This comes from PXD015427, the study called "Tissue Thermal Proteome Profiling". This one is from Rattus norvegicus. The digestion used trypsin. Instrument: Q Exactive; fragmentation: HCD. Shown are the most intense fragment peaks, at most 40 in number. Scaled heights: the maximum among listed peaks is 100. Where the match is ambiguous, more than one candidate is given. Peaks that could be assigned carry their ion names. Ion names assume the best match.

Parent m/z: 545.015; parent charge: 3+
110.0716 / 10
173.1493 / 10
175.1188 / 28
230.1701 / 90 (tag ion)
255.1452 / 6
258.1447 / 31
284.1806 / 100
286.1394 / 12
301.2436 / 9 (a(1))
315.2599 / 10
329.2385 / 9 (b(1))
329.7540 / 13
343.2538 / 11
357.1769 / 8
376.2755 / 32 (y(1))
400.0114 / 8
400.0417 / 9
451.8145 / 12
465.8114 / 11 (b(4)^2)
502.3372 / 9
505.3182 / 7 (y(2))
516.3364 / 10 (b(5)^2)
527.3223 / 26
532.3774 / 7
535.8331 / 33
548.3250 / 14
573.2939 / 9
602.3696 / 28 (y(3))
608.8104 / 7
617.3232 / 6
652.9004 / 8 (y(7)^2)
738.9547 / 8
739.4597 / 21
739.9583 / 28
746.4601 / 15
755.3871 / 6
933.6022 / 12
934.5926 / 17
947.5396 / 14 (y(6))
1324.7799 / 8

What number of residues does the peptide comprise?
Residue count: 8.

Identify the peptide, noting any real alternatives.
[+229.1629]-VK[+229.1629]PFTPEK[+229.1629] (secure, 99%)

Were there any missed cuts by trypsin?
No missed cleavages.

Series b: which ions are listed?
b1, b4 and b5.

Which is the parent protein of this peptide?
HSPB1-associated protein 1 (Hspbap1, Q5BKC6), residues 25 to 32.